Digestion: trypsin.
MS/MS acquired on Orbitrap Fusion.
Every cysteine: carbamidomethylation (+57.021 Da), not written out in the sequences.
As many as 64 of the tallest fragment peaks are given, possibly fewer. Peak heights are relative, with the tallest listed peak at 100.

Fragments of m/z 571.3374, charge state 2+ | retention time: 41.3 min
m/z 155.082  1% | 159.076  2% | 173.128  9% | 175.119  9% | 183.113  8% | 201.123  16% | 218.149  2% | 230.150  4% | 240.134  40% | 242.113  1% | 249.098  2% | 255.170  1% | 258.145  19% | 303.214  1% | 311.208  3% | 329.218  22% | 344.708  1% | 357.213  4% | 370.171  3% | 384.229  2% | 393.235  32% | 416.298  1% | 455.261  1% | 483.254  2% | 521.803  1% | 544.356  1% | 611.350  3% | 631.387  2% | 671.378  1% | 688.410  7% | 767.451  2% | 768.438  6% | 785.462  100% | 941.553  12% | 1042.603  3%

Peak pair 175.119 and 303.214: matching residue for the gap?
Peak-to-peak difference 128.095; matches lysine (K), residue mass 128.095.

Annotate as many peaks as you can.
* 175.119 = y1 +R
* 303.214 = y2 +K
* 416.298 = y3 +L
* 544.356 = y4 +Q
* 631.387 = y5 +S
* 688.410 = y6 +G
* 344.708 = y6++
* 785.462 = y7 +P
* 393.235 = y7++
* 941.553 = y9 +GV
* 1042.603 = y10 +T
* 521.803 = y10++
* 201.123 = b2 +VT
* 258.145 = b3 +G
* 357.213 = b4 +V
* 671.378 = y6-NH3
* 767.451 = y7-H2O
* 768.438 = y7-NH3
* 384.229 = y7-H2O++
* 183.113 = b2-H2O
* 240.134 = b3-H2O
* 173.128 = a2
* 230.150 = a3
* 329.218 = a4
* 155.082 = internal PG
* 159.076 = internal TG
* 242.113 = internal PGS
* 370.171 = internal PGSQ
* 483.254 = internal PGSQL
* 611.350 = internal PGSQLK

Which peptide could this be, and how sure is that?
VTGVPGSQLKR [near certain, 99%]